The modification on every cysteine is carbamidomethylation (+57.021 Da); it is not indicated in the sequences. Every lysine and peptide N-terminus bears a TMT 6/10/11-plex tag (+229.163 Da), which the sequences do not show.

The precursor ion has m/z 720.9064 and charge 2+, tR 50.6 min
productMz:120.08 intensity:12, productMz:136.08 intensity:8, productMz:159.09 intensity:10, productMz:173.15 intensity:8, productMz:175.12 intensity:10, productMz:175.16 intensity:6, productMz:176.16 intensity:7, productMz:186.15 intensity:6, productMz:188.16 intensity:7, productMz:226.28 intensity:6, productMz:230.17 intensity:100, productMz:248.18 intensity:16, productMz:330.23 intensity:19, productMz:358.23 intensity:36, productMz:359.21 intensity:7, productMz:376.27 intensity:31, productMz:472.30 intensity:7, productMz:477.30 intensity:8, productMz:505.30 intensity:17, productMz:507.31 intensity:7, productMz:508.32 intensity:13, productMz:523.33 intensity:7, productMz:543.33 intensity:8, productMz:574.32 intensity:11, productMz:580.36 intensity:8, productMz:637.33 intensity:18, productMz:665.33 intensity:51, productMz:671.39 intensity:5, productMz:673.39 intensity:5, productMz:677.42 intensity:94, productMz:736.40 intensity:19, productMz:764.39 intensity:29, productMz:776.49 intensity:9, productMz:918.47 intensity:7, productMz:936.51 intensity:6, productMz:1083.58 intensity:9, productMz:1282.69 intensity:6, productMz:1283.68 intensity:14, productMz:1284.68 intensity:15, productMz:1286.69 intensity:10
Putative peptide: QFCVPGFK (99%)
Mass error: -1.3 ppm
Matched intensity: 70%
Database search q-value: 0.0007
Neutral mass: 1439.798 Da
Assignments: 230.17 (tag ion), 677.42 (y4), 665.33 (b3), 358.23 (b1), 376.27 (y1), 764.39 (b4), 736.40 (a4), 330.23 (a1), 637.33 (a3), 505.30 (b2), 120.08 (Imm-F), 776.49 (y5), 1083.58 (y7), 580.36 (y3), 477.30 (a2), 918.47 (b6), 936.51 (y6)

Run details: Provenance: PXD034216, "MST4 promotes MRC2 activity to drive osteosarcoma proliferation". Source species: Homo sapiens. Recorded for this sample: strain: SaOS-2; material: osteosarcoma cells; tmt mix: MST4 overexpression and empty vector control, three replicates each. Proteins were cut into peptides with trypsin. Spectra from Orbitrap Fusion, fragmentation method HCD.